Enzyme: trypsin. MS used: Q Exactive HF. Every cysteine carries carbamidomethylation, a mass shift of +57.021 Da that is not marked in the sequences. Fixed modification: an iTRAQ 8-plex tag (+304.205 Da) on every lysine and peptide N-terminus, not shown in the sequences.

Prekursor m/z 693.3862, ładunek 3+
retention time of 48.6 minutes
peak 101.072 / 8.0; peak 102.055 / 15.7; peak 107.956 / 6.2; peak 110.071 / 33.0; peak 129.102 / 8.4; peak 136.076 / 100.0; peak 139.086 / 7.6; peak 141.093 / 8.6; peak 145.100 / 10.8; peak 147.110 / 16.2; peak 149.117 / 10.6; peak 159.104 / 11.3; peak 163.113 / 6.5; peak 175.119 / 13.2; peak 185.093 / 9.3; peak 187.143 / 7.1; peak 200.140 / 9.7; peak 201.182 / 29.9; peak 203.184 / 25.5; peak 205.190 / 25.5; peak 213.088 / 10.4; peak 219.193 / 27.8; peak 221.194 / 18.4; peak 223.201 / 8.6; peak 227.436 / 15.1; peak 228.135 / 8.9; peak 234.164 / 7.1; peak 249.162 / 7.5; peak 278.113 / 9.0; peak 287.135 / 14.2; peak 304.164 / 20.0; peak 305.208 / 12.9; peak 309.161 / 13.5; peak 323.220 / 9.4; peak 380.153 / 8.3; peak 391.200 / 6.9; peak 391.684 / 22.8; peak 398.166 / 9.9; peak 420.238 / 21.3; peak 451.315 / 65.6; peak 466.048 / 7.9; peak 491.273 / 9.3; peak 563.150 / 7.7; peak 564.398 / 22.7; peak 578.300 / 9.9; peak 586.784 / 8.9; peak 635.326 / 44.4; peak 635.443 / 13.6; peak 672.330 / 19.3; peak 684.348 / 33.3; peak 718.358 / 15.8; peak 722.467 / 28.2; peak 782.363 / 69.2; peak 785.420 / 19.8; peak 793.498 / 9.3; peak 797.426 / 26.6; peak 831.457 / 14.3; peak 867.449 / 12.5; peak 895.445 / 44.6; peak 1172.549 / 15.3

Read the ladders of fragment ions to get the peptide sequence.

Precursor m/z 693.3862, charge 3+, neutral mass 2077.137 Da.

y series, reading in from the C-terminus, initial value water plus a proton (19.018):
y1 451.315: +432.297 = K(+304.21)
y2 564.398: +113.083 = L/I
y4 722.467: +158.069 = perhaps A + S, or G + T (order unknown)
y5 793.498: +71.031 = A
Spacing between the final y ion and MH+: 1284.65 = a gap, left open

Stepping through the b ions from the N-terminus, beginning from a proton (1.007):
b1 420.238: +419.231 = D with the terminal +304.21
b2 491.273: +71.035 = A
b3 578.300: +87.027 = S
b4 635.326: +57.026 = G
b5 782.363: +147.037 = M(+15.99)
b6 895.445: +113.082 = L/I
b8 1172.549: +277.104 = perhaps N + Y (order unknown)

Across the two ladders, b 1172.549 to the complement of y 793.498: 113.10 = L/I

Result: DASGM[Oxidation]L[277.104 Da]LA[158.069 Da]LK, incomplete where a mass is shown. L is written for L/I.

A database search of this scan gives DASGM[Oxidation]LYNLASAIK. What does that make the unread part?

277.104 Da is YN, whose residues add up to 277.106.
158.069 Da is SA, whose residues add up to 158.069.
Calculated mass 2077.134 Da; observed 2077.137 Da.

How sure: 0.99
Peak annotations: 136.08 imm(Y), 200.14 internal NL-CO, 228.14 internal NL, 278.11 internal YN, 305.21 tag ion, 420.24 b1, 451.32 y1, 491.27 b2, 564.40 y2, 578.30 b3, 635.33 b4, 718.36 b5-CH4SO, 722.47 y4, 782.36 b5, 793.50 y5, 867.45 a6, 895.45 b6, 1172.55 b8